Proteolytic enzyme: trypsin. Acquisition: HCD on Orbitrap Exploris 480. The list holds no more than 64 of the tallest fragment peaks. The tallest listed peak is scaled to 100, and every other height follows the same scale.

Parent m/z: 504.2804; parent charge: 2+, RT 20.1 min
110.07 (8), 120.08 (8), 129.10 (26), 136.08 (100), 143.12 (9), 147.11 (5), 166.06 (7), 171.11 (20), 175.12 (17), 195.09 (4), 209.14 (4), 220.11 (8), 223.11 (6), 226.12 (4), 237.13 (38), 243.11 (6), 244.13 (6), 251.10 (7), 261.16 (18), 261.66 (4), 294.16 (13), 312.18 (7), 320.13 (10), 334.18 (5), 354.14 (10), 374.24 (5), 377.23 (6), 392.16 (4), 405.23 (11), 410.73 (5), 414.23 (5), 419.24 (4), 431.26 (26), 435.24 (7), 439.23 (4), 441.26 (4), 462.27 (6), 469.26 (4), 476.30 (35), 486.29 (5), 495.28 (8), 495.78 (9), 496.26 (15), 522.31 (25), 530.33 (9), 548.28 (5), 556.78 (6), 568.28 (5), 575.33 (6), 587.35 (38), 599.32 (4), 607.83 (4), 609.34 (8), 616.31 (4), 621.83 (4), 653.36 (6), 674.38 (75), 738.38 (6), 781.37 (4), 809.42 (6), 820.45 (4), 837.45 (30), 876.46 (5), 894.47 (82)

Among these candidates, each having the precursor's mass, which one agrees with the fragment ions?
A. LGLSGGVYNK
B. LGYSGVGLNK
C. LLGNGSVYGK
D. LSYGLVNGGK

Option B, LGYSGVGLNK. Matched fragment ions of the b and y series: 5 for A, 11 for B, 3 for C and 4 for D.

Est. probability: 99%
Peak assignments: 147.11 -> y1, 261.16 -> y2, 374.24 -> y3, 431.26 -> y4, 530.33 -> y5, 587.35 -> y6, 674.38 -> y7, 837.45 -> y8, 894.47 -> y9, 171.11 -> b2, 334.18 -> b3, 129.10 -> y1-H2O, 244.13 -> y2-NH3, 414.23 -> y4-NH3, 876.46 -> y9-H2O, 616.31 -> b7-H2O, 143.12 -> a2, 223.11 -> int. YS-CO, 251.10 -> int. YS, 136.08 -> imm. Y